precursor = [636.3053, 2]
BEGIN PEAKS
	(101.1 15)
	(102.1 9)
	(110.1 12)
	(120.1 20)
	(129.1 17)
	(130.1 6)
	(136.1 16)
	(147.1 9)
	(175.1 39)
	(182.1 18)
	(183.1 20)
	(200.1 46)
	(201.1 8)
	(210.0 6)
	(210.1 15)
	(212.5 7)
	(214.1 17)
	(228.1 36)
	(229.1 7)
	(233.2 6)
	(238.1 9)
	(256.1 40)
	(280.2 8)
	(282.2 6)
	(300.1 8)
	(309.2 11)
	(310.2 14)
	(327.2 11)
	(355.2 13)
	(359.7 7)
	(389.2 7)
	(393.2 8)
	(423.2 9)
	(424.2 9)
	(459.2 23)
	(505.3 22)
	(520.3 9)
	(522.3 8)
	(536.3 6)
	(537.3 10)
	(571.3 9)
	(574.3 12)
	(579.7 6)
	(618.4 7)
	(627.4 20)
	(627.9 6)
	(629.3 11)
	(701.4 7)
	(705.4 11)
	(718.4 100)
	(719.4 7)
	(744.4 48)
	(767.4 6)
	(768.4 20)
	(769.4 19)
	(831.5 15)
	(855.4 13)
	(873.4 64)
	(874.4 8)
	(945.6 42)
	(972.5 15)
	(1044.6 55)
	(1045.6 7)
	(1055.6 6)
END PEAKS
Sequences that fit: no confident match
Measured neutral mass: 1270.596 Da

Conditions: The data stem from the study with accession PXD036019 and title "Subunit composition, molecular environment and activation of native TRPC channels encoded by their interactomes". The study covers Mus musculus and Rattus norvegicus. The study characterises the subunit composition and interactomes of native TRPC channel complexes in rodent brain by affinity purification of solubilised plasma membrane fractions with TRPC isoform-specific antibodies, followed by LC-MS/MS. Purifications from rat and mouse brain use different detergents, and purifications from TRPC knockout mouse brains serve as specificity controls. The digesting enzyme was trypsin. Fragments were measured at unit resolution, so match them within 0.5 m/z.